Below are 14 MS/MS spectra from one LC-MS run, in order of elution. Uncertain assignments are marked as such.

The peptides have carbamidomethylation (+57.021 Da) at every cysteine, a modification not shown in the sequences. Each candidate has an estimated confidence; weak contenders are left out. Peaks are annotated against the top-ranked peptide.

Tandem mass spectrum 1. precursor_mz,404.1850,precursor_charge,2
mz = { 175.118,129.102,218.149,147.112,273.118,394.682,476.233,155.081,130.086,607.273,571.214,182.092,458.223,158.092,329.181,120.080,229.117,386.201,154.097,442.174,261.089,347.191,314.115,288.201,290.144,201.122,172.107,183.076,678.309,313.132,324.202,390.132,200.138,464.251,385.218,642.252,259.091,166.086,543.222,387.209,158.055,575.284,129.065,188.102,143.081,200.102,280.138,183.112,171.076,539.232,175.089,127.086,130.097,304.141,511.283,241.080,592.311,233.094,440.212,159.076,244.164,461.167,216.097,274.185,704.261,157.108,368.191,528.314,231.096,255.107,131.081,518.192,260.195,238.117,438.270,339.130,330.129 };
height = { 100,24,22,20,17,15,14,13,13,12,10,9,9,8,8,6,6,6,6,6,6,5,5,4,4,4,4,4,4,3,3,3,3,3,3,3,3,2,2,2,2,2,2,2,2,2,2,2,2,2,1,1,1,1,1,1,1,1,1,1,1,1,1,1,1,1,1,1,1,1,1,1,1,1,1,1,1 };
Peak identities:
* 147.112 = y1 +K
* 218.149 = y2 +A
* 347.191 = y3 +E
* 476.233 = y4 +E
* 607.273 = y5 +M
* 304.141 = y5^2+
* 678.309 = y6 +A
* 200.102 = b2 +QA
* 129.102 = y1-H2O
* 130.086 = y1-NH3
* 200.138 = y2-H2O
* 201.122 = y2-NH3
* 329.181 = y3-H2O
* 458.223 = y4-H2O
* 182.092 = b2-H2O
* 183.076 = b2-NH3
* 313.132 = b3-H2O
* 314.115 = b3-NH3
* 442.174 = b4-H2O
* 571.214 = b5-H2O
* 642.252 = b6-H2O
* 172.107 = a2
* 394.682 = p-H2O^2+
* 330.129 = internal-EEA
* 390.132 = internal-MEE
* 461.167 = internal-AMEE
Interpretation: QAMEEAK as its M+1 isotope
Probability: 0.90
Monoisotopic mass: 805.3640 Da
Order taken from the database: none

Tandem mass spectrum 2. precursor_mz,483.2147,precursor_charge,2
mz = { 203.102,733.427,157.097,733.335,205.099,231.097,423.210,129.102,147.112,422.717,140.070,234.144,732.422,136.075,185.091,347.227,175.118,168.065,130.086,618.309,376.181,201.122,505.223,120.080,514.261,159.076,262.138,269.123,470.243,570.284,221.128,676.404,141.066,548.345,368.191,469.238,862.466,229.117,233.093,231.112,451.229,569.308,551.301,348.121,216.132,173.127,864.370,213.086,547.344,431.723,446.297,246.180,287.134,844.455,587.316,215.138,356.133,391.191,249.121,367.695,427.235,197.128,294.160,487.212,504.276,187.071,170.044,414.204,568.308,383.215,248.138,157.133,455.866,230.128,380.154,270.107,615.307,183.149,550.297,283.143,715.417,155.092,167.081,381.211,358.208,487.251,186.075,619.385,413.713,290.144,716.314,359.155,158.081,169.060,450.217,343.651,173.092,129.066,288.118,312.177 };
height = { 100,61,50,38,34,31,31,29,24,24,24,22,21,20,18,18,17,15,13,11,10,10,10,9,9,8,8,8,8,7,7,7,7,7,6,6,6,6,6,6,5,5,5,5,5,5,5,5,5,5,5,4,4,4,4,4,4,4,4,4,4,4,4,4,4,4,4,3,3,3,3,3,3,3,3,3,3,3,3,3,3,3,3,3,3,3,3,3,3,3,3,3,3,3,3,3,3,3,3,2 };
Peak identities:
* 147.112 = y1 +K
* 262.138 = y2 +D
* 376.181 = y3 +N
* 505.223 = y4 +E
* 618.309 = y5 +I
* 733.335 = y6 +D
* 864.370 = y7 +M
* 233.093 = b2 +TM
* 348.121 = b3 +D
* 129.102 = y1-H2O
* 130.086 = y1-NH3
* 359.155 = y3-NH3
* 487.212 = y4-H2O
* 716.314 = y6-NH3
* 205.099 = a2
Interpretation: TMDIENDK
Probability: 0.99
Monoisotopic mass: 964.4172 Da
Order taken from the database: none

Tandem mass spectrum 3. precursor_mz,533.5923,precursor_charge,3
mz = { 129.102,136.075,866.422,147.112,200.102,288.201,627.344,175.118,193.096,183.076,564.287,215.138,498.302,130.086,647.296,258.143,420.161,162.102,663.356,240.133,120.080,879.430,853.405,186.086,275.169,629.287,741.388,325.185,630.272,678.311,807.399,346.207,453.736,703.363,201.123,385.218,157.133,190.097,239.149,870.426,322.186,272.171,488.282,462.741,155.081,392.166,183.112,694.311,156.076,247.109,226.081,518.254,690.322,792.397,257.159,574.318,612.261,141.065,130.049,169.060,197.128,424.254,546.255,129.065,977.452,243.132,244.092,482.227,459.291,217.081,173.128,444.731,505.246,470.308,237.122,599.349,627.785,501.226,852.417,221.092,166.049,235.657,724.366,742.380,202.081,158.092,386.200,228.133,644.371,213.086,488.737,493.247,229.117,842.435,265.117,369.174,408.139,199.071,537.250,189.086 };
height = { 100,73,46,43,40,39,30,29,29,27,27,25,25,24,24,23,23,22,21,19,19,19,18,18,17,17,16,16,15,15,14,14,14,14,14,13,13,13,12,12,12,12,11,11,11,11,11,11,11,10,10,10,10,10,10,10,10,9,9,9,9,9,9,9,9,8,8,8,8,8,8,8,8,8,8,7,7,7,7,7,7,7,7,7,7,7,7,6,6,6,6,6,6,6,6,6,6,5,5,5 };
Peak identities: none made
Interpretation: no peptide assigned

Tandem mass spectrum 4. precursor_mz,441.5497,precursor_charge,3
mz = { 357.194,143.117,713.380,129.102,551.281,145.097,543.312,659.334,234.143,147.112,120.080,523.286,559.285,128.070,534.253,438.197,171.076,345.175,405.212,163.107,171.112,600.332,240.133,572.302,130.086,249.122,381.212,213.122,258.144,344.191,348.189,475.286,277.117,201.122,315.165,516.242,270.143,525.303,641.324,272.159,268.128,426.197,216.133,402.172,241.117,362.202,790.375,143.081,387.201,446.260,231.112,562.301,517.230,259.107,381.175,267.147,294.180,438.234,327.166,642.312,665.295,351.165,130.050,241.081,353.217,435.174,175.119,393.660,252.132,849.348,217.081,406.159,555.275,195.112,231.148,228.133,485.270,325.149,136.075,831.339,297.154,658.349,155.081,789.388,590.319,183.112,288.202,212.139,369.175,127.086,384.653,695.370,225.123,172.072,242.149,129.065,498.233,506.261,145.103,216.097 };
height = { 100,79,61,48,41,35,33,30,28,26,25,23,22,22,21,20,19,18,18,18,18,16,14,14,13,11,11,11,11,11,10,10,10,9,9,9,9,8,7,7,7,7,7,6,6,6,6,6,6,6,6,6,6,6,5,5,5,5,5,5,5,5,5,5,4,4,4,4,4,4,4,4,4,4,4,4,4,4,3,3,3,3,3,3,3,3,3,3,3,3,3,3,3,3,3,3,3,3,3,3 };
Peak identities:
* 147.112 = y1 +K
* 234.143 = y2 +S
* 362.202 = y3 +Q
* 475.286 = y4 +L
* 658.349 = y6 +S(-18.01)N
* 789.388 = y7 +M
* 258.144 = b2 +KE
* 405.212 = b3 +F
* 534.253 = b4 +E
* 665.295 = b5 +M
* 129.102 = y1-H2O
* 130.086 = y1-NH3
* 216.133 = y2-H2O
* 344.191 = y3-H2O
* 345.175 = y3-NH3
* 572.302 = y5-NH3
* 641.324 = y6-NH3
* 240.133 = b2-H2O
* 241.117 = b2-NH3
* 387.201 = b3-H2O
* 516.242 = b4-H2O
* 517.230 = b4-NH3
* 506.261 = a4
* 297.154 = internal-S(-18.01)NL
* 406.159 = internal-EFE
* 120.080 = immonium F
Interpretation: KEFEMS(-18.01)NLQSK
Probability: 0.90
Monoisotopic mass: 1321.6336 Da
Order taken from the database: K1-E2, S6-N7

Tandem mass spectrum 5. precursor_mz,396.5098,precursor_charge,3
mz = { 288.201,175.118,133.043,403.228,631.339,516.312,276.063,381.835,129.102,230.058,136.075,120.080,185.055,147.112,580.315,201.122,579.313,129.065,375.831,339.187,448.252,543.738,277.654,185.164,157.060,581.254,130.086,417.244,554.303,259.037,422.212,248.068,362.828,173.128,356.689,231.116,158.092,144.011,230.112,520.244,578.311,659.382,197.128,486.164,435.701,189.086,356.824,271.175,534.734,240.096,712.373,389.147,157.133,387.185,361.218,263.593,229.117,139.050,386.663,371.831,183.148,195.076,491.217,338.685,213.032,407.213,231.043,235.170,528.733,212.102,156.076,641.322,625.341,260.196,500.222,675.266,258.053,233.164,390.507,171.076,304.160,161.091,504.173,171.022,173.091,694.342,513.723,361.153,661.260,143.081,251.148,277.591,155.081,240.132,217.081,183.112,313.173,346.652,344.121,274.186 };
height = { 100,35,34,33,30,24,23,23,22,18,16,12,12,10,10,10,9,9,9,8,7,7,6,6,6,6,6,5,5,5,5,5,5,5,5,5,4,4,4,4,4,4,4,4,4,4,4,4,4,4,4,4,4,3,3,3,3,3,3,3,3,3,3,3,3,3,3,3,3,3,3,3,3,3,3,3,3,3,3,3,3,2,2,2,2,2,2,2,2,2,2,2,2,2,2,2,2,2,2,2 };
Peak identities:
* 175.118 = y1 +R
* 274.186 = y2 +V
* 361.218 = y3 +S
* 448.252 = y4 +S
* 435.701 = y8^2+
* 500.222 = y9^2+ +E
* 543.738 = y10^2+ +S
* 362.828 = y10^3+
* 189.086 = b2 +TS
* 158.092 = y1-NH3
* 491.217 = y9-H2O^2+
* 534.734 = y10-H2O^2+
* 171.076 = b2-H2O
* 161.091 = a2
* 390.507 = p-H2O^3+
Interpretation: TSELEAASSVR and a calcium ion in place of two protons (+37.947 Da), position not fixed by the fragments
Probability: 0.40
Also possible: anything else 0.60

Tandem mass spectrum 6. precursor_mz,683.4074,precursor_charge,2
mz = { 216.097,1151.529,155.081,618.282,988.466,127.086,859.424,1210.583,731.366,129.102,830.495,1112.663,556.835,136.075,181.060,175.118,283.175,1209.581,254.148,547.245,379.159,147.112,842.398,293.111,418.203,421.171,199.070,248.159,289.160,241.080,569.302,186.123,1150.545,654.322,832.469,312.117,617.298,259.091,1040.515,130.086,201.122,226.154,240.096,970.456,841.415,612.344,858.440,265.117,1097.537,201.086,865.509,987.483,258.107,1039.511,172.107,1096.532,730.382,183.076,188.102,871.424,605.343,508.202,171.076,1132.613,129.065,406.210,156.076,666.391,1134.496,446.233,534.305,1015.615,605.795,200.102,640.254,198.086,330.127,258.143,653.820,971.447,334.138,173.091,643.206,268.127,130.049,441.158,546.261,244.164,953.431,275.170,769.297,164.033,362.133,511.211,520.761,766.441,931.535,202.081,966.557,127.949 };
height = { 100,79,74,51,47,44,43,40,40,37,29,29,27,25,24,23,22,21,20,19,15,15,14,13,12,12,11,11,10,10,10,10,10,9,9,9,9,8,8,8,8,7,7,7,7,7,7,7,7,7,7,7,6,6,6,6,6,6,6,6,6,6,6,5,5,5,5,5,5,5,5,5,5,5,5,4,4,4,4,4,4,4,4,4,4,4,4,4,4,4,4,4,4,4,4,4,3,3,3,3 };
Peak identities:
* 147.112 = y1 +K
* 248.159 = y2 +T
* 830.495 = y8
* 1015.615 = y10 +GK
* 1112.663 = y11 +P
* 556.835 = y11^2+
* 155.081 = b2 +PG
* 254.148 = b3 +V
* 129.102 = y1-H2O
* 130.086 = y1-NH3
* 127.086 = a2
* 226.154 = a3
* 283.175 = internal-PGK
Interpretation: PGVPGKPTITAVTK
Probability: 0.50
Also possible: anything else 0.50

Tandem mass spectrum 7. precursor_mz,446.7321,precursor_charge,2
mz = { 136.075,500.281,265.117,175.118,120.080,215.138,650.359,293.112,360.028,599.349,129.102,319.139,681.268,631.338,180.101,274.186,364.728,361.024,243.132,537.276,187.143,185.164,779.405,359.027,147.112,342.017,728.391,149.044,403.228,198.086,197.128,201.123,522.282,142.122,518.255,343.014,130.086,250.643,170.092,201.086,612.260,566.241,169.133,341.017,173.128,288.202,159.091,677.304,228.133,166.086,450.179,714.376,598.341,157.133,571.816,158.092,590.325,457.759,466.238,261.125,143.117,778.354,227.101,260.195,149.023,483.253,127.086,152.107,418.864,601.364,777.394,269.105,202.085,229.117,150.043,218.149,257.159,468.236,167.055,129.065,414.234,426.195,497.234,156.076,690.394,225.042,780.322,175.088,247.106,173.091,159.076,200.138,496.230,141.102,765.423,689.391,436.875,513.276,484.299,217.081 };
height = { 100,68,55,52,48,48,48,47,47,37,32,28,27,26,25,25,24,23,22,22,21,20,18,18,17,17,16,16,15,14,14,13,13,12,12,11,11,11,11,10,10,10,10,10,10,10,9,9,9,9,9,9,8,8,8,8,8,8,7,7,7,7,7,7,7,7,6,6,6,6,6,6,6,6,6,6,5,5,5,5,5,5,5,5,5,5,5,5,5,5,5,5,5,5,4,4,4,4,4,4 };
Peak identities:
* 175.118 = y1 +R
* 274.186 = y2 +V
* 403.228 = y3 +E
* 500.281 = y4 +P
* 250.643 = y4^2+
* 599.349 = y5 +V
* 728.391 = y6 +E
* 293.112 = b2 +YE
* 158.092 = y1-NH3
* 257.159 = y2-NH3
* 483.253 = y4-NH3
* 265.117 = a2
* 136.075 = immonium Y
Interpretation: YEVPEVR as its M+1 isotope
Probability: 0.99
Monoisotopic mass: 890.4498 Da
Order taken from the database: none

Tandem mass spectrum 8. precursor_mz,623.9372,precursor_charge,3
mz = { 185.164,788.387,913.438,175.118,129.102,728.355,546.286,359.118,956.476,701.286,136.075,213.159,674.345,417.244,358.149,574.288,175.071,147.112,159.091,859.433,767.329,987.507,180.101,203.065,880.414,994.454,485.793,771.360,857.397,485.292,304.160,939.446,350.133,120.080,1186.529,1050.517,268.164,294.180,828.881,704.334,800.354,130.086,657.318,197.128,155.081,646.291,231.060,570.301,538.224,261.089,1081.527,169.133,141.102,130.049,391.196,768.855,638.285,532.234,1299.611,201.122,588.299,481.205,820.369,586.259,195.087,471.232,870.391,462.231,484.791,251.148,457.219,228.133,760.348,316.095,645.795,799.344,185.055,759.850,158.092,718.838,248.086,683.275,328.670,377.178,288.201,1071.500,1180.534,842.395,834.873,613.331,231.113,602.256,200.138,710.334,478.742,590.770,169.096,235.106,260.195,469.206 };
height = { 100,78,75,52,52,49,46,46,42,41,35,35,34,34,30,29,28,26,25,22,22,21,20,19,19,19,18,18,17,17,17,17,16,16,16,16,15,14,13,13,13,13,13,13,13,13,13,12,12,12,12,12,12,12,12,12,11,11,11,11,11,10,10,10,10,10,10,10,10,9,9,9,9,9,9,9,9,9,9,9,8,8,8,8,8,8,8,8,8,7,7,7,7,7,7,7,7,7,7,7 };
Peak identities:
* 147.112 = y1 +K
* 532.234 = y6
* 728.355 = y8 +PV
* 857.397 = y9 +E
* 994.454 = y10 +H
* 1180.534 = y11 +W
* 590.770 = y11^2+
* 704.334 = y13^2+ +VQ
* 768.855 = y14^2+ +E
* 203.065 = b2 +DS
* 129.102 = y1-H2O
* 130.086 = y1-NH3
* 645.795 = y12-H2O^2+
* 646.291 = y12-NH3^2+
* 759.850 = y14-H2O^2+
* 760.348 = y14-NH3^2+
* 185.055 = b2-H2O
* 316.095 = b3-H2O
* 175.071 = a2
* 159.091 = immonium W
Interpretation: DSMEVQWHEPVSD(-18.01)GGSK
Probability: 0.45
Also possible: DSMEVQWHEPVS(-18.01)DGGSK 0.20; DSMEVQWHEPVSDGGS(-18.01)K 0.20

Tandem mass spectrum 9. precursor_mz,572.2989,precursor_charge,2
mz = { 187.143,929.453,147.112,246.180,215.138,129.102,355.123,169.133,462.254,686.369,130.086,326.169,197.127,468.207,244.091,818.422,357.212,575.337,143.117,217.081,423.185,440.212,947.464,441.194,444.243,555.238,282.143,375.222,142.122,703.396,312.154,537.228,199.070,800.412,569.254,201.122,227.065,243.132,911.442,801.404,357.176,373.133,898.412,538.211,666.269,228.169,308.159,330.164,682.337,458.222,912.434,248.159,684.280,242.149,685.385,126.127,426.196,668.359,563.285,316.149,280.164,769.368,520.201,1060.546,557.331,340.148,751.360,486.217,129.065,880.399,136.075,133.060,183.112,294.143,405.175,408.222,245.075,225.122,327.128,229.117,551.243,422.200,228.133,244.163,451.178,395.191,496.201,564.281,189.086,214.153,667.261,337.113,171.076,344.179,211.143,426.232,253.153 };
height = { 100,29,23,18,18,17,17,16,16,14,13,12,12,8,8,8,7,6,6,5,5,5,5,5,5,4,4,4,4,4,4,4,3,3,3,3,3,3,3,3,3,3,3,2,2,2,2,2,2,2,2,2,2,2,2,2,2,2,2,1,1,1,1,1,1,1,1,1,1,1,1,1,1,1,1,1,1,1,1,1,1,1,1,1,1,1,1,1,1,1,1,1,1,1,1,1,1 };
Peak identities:
* 147.112 = y1 +K
* 246.180 = y2 +V
* 375.222 = y3 +E
* 462.254 = y4 +S
* 575.337 = y5 +L
* 703.396 = y6 +Q
* 818.422 = y7 +D
* 929.453 = y8 +E(-18.01)
* 215.138 = b2 +TL
* 326.169 = b3 +E(-18.01)
* 441.194 = b4 +D
* 569.254 = b5 +Q
* 682.337 = b6 +L
* 769.368 = b7 +S
* 898.412 = b8 +E
* 129.102 = y1-H2O
* 130.086 = y1-NH3
* 228.169 = y2-H2O
* 357.212 = y3-H2O
* 444.243 = y4-H2O
* 557.331 = y5-H2O
* 685.385 = y6-H2O
* 686.369 = y6-NH3
* 800.412 = y7-H2O
* 911.442 = y8-H2O
* 912.434 = y8-NH3
* 197.127 = b2-H2O
* 308.159 = b3-H2O
* 423.185 = b4-H2O
* 551.243 = b5-H2O
* 751.360 = b7-H2O
* 880.399 = b8-H2O
* 187.143 = a2
* 563.285 = p-H2O^2+
* 183.112 = internal-LS-H2O
* 189.086 = internal-SE-CO
* 199.070 = internal-E(-18.01)D-CO
* 201.122 = internal-LS
* 214.153 = internal-QL-CO
* 217.081 = internal-SE
* 225.122 = internal-LE(-18.01)
* 227.065 = internal-E(-18.01)D
* 229.117 = internal-EV
* 242.149 = internal-QL
* 244.091 = internal-DQ
* 312.154 = internal-LSE-H2O
* 316.149 = internal-SEV
* 330.164 = internal-LSE
* 337.113 = internal-E(-18.01)DQ-H2O
* 340.148 = internal-LE(-18.01)D
* 355.123 = internal-E(-18.01)DQ
* 357.176 = internal-DQL
* 458.222 = internal-QLSE
* 468.207 = internal-LE(-18.01)DQ
Interpretation: TLE(-18.01)DQLSEVK
Probability: 0.75
Also possible: T(-18.01)LEDQLSEVK 0.15; anything else 0.10

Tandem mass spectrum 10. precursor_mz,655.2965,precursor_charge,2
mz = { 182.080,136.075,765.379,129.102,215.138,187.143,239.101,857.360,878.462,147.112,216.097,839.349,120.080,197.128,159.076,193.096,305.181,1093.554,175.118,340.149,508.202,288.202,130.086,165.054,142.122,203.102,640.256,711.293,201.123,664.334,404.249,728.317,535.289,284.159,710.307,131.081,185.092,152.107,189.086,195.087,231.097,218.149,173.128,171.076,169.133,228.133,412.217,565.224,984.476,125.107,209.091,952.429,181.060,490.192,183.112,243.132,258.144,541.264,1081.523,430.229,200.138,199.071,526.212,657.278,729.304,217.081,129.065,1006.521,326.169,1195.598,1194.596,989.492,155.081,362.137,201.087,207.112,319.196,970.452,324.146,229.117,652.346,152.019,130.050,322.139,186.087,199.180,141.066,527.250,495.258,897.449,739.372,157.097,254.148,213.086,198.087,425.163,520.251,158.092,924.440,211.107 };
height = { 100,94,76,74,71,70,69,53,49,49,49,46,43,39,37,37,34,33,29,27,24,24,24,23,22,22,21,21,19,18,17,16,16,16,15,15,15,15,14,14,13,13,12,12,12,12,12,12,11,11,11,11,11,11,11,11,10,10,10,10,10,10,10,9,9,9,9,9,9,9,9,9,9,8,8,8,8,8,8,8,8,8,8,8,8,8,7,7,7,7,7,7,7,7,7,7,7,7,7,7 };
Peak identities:
* 182.080 = y1 +Y
* 239.101 = y2 +G
* 340.149 = y3 +T
* 657.278 = b7
* 728.317 = b8 +A
* 857.360 = b9 +E
* 970.452 = b10 +I
* 322.139 = y3-H2O
* 209.091 = b2-NH3
* 425.163 = b4-NH3
* 526.212 = b5-NH3
* 640.256 = b7-NH3
* 710.307 = b8-H2O
* 711.293 = b8-NH3
* 839.349 = b9-H2O
* 952.429 = b10-H2O
* 186.087 = internal-GGA
* 198.087 = internal-TGG-H2O
* 216.097 = internal-TGG
* 136.075 = immonium Y
Interpretation: QPDTTGGAEITGY
Probability: 0.99
Monoisotopic mass: 1308.5834 Da
Order taken from the database: Q1-G7

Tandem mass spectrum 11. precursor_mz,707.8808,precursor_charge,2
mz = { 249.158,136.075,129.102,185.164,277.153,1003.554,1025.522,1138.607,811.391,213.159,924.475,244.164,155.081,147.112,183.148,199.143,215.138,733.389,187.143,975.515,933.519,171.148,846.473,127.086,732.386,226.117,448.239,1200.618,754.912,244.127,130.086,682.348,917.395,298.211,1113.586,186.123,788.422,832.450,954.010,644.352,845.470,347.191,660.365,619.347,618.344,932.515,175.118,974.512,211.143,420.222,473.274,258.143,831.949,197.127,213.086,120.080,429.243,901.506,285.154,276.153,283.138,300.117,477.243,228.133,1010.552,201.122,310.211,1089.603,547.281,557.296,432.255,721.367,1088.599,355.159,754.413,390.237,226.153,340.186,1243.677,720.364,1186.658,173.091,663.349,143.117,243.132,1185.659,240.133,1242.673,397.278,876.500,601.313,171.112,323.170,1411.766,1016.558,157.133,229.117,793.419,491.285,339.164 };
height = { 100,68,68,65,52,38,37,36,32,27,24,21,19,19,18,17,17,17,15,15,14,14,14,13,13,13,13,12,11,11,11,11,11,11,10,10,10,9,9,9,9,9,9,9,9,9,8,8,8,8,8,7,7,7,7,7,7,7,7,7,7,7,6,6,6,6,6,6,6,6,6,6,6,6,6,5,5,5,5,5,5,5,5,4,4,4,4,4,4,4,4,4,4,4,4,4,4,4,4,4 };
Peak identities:
* 147.112 = y1 +K
* 244.164 = y2 +P
* 429.243 = y4 +GQ
* 682.348 = y7 +N(-17.03)GV
* 811.391 = y8 +E
* 924.475 = y9 +I
* 1025.522 = y10 +T
* 1138.607 = y11 +L
* 277.153 = b2 +YI
* 390.237 = b3 +L
* 491.285 = b4 +T
* 129.102 = y1-H2O
* 130.086 = y1-NH3
* 226.153 = y2-H2O
* 473.274 = b4-H2O
* 249.158 = a2
* 283.138 = internal-GQP
* 285.154 = internal-VGQ
* 136.075 = immonium Y
Interpretation: YILTIEN(-17.03)GVGQPK
Probability: 0.70
Also possible: anything else 0.30

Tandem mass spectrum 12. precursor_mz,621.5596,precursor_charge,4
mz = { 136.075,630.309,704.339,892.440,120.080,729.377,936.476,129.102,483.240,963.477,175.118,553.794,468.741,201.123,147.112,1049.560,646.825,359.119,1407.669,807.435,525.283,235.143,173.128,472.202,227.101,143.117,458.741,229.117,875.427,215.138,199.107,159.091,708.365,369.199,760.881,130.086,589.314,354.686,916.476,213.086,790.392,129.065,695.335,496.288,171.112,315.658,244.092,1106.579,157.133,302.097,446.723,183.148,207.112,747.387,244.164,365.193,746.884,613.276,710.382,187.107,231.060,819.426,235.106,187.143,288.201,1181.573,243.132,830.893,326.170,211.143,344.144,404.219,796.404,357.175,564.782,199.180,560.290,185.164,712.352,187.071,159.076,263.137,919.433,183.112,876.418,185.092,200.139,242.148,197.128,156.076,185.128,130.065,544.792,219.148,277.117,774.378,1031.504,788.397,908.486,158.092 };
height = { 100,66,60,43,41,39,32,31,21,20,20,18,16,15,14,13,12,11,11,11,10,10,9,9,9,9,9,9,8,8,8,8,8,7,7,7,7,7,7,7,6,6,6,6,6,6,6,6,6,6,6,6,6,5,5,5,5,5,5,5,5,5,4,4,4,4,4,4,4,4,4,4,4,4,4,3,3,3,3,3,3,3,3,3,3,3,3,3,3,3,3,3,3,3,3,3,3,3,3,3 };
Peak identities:
* 175.118 = y1 +R
* 369.199 = y3 +GH
* 483.240 = y4 +N
* 630.309 = y5 +F
* 315.658 = y5^2+
* 729.377 = y6 +V
* 365.193 = y6^2+
* 892.440 = y7 +Y
* 446.723 = y7^2+
* 963.477 = y8 +A
* 774.378 = y14^2+
* 227.101 = b2 +PE
* 496.288 = b4 +LR
* 708.365 = b6 +PD
* 354.686 = b6^2+
* 807.435 = b7 +V
* 404.219 = b7^2+
* 936.476 = b8 +E
* 468.741 = b8^2+
* 1049.560 = b9 +L
* 525.283 = b9^2+
* 1106.579 = b10 +G
* 553.794 = b10^2+
* 589.314 = b11^2+ +A
* 646.825 = b12^2+ +D
* 1407.669 = b13 +D
* 704.339 = b13^2+
* 760.881 = b14^2+ +L
* 796.404 = b15^2+ +A
* 158.092 = y1-NH3
* 712.352 = y6-NH3
* 544.792 = b10-H2O^2+
* 695.335 = b13-H2O^2+
* 199.107 = a2
* 908.486 = a8
* 129.065 = internal-GA
* 143.117 = internal-LG-CO
* 157.133 = internal-LA-CO
* 159.076 = internal-AD-CO
* 171.112 = internal-LG
* 185.092 = internal-PD-CO
* 185.128 = internal-LA
* 187.071 = internal-AD
* 201.123 = internal-VE-CO
* 207.112 = internal-AY-CO
* 213.086 = internal-PD
* 215.138 = internal-EL-CO
* 229.117 = internal-VE
* 231.060 = internal-DD
* 235.106 = internal-AY
* 235.143 = internal-YV-CO
* 242.148 = internal-LGA
* 243.132 = internal-EL
* 244.092 = internal-GAD
* 263.137 = internal-YV
* 302.097 = internal-ADD
* 344.144 = internal-DVE
* 357.175 = internal-LGAD
* 359.119 = internal-GADD
* 120.080 = immonium F
* 136.075 = immonium Y
Interpretation: PELRPDVELGADDLAYVFNGHR
Probability: 0.99
Monoisotopic mass: 2482.2241 Da
Order taken from the database: P1-E2, L3-R4, P5-D6, G20-H21

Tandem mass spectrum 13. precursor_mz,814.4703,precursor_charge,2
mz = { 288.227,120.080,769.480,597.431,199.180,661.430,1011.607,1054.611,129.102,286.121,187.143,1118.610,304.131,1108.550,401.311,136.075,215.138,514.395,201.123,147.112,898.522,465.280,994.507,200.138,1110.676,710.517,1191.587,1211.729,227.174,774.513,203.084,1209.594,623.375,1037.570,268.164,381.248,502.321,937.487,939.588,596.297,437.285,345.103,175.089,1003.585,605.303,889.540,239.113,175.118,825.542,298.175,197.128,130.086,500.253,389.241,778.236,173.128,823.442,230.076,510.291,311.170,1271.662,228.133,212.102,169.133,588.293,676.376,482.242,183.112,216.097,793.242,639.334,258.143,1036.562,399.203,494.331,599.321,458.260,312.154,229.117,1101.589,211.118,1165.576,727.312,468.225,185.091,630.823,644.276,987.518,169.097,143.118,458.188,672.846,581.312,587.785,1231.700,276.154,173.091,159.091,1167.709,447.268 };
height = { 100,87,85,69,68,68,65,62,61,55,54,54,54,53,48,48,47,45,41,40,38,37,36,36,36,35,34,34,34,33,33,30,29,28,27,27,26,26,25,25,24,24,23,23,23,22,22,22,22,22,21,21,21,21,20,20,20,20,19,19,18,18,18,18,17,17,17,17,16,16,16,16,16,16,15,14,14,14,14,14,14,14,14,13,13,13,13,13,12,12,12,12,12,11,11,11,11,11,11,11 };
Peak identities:
* 147.112 = y1 +K
* 276.154 = y2 +E
* 389.241 = y3 +I
* 502.321 = y4 +I
* 769.480 = y7 +PAV
* 898.522 = y8 +E
* 1011.607 = y9 +L
* 1110.676 = y10 +V
* 1211.729 = y11 +T
* 203.084 = b2 +MA
* 304.131 = b3 +T
* 129.102 = y1-H2O
* 130.086 = y1-NH3
* 258.143 = y2-H2O
* 286.121 = b3-H2O
* 399.203 = b4-H2O
* 500.253 = b5-H2O
* 599.321 = b6-H2O
* 175.089 = a2
* 268.164 = internal-PAV
* 381.248 = internal-PAVI
* 494.331 = internal-PAVII
* 623.375 = internal-PAVIIE
Interpretation: MATLTVLEPAVIIEK
Probability: 0.99
Monoisotopic mass: 1626.9266 Da
Order taken from the database: M1-A2, P9-V11

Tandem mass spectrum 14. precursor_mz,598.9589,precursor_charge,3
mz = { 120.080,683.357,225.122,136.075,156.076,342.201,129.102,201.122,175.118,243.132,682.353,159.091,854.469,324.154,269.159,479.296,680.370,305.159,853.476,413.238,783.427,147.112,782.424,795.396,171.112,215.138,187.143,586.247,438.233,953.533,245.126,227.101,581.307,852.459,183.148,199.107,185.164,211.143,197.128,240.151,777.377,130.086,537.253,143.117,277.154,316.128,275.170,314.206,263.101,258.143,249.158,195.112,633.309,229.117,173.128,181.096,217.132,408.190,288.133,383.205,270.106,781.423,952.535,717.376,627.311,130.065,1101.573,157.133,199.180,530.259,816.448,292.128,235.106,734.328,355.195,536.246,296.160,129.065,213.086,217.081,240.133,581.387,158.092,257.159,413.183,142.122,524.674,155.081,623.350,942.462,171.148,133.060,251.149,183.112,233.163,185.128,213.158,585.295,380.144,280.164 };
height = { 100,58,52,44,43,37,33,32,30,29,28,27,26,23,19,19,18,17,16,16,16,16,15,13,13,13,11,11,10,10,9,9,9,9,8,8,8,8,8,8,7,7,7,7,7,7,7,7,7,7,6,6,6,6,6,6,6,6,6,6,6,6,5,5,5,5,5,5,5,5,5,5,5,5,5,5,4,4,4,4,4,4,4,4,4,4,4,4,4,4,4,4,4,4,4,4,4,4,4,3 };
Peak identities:
* 156.076 = y1 +H
* 269.159 = y2 +L
* 479.296 = y4 +PI
* 240.151 = y4^2+
* 623.350 = y6 +GS
* 680.370 = y7 +G
* 795.396 = y8 +D
* 942.462 = y9 +F
* 633.309 = y12^2+ +PPE
* 215.138 = b2 +LT
* 530.259 = b4 +WE
* 627.311 = b5 +P
* 251.149 = y2-H2O
* 197.128 = b2-H2O
* 383.205 = b3-H2O
* 187.143 = a2
* 324.154 = internal-EPP
* 355.195 = internal-GSPI
* 413.183 = internal-WEP
* 586.247 = internal-PPEFD
* 120.080 = immonium F
* 159.091 = immonium W
Interpretation: LTWEPPEFDGGSPILH
Probability: 0.99
Monoisotopic mass: 1793.8625 Da
Order taken from the database: L1-T2, W3-E4, P6-E7, G11-S12, P13-I14

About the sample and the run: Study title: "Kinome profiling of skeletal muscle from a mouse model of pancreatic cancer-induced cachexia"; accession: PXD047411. The origin of the sample is Mus musculus. Sample details: strain: C57BL/6J; material: quadriceps muscle; extract: multiplexed kinase inhibitor bead enrichment. Digestion was done with trypsin. Fragment spectra were generated by HCD and measured on Q Exactive HF.